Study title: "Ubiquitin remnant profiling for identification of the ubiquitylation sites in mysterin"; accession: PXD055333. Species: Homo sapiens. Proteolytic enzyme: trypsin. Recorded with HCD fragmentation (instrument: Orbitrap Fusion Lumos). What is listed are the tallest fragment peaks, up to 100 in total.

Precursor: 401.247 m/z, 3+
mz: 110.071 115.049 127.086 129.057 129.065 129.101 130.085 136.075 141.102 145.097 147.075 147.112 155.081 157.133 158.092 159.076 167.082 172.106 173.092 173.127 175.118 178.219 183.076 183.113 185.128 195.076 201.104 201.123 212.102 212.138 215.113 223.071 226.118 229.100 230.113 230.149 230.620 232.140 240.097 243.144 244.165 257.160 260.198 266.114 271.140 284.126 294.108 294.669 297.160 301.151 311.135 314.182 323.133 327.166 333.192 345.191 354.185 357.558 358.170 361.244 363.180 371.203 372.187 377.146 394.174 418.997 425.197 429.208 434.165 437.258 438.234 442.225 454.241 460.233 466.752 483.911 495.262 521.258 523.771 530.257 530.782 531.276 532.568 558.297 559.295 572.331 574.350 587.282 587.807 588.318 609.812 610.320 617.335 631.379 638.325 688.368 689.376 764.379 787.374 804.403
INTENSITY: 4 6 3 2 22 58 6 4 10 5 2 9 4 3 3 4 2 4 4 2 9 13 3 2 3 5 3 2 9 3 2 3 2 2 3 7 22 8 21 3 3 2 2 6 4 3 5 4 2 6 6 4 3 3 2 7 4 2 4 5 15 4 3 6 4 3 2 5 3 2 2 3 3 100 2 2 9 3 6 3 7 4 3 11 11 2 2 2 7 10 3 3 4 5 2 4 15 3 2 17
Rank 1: K(gg)VTKGNVTIK
Confidence: 0.75
Observed mass: 1200.719 Da
Identified fragments: y1 at 147.112, y2 at 260.198, y3 at 361.244, y5 at 574.350, y6 at 631.379, y1-H2O at 129.101, y1-NH3 at 130.085